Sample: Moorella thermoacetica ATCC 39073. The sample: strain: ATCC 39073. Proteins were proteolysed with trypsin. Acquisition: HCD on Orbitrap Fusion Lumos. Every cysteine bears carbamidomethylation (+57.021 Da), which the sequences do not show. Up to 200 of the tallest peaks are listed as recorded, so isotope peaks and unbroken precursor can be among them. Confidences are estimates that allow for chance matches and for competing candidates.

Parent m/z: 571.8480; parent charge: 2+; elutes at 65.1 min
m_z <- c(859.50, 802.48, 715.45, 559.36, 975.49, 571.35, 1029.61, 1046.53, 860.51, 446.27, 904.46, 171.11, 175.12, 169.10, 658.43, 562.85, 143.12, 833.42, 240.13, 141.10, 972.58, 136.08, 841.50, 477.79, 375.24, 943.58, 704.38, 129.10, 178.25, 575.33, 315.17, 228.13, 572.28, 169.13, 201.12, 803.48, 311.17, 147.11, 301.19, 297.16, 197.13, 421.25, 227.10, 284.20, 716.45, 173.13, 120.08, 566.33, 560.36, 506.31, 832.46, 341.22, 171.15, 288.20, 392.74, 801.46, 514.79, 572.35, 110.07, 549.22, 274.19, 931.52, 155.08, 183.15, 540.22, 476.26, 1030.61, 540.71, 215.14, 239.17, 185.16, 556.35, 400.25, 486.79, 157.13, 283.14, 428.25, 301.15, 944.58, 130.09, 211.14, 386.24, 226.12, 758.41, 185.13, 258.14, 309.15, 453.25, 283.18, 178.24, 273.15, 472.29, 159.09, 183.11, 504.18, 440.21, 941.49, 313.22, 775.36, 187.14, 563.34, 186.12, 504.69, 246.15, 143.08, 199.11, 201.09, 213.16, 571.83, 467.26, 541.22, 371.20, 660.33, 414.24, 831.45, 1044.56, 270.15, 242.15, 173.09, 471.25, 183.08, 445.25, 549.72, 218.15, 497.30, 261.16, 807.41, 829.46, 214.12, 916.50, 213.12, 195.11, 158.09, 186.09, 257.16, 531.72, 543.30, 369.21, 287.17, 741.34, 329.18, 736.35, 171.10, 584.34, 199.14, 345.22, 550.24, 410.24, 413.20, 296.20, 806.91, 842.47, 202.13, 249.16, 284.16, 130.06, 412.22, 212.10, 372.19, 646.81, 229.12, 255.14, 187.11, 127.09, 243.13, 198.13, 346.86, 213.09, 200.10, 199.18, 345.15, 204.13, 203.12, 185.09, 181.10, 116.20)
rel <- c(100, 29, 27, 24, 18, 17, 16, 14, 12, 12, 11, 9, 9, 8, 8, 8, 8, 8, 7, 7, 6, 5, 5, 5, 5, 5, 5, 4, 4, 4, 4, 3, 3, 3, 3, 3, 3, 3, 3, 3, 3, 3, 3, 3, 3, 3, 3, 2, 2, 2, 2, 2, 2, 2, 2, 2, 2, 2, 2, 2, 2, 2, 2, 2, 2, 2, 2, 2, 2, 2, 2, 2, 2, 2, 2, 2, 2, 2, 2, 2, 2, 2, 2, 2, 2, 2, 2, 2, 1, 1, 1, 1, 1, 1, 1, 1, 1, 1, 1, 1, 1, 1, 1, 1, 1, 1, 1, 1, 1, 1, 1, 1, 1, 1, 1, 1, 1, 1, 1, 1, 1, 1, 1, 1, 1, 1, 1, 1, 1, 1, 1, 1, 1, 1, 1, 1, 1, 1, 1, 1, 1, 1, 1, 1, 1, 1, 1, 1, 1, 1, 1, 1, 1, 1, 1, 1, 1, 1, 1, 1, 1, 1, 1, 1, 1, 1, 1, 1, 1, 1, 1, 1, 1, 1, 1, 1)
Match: LGIGSGVLATVR
Match confidence: 0.99
Mods: none
Formula: C50H91N15O15
Mass error: -0.4 ppm
Explained intensity: 58%
Bonds covered: 11 of 11
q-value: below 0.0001
Observed mass: 1141.681 Da
Peak labels:
175.12 y1
274.19 y2
375.24 y3
446.27 y4
559.36 y5
658.43 y6
715.45 y7
802.48 y8
859.50 y9
972.58 y10
486.79 y10^2+
1029.61 y11
171.11 b2
284.20 b3
341.22 b4
428.25 b5
584.34 b7
158.09 y1-NH3
257.16 y2-NH3
392.74 y8-H2O^2+
841.50 y9-H2O
842.47 y9-NH3
421.25 y9-H2O^2+
477.79 y10-H2O^2+
506.31 y11-H2O^2+
410.24 b5-H2O
467.26 b6-H2O
566.33 b7-H2O
143.12 a2
313.22 a4
400.25 a5
556.35 a7
562.85 precursor-H2O^2+
563.34 precursor-NH3^2+
155.08 internal AT-H2O
157.13 internal LA-CO
173.09 internal AT
173.13 internal TV-CO
183.11 internal TV-H2O
185.13 internal LA
185.16 internal VL-CO
201.12 internal TV
213.16 internal VL
228.13 internal GIG
240.13 internal IGS-H2O
258.14 internal IGS
301.15 internal GSGV
315.17 internal GIGS
202.13 internal TV isotope
560.36 y5 isotope
716.45 y7 isotope
803.48 y8 isotope
860.51 y9 isotope
1030.61 y11 isotope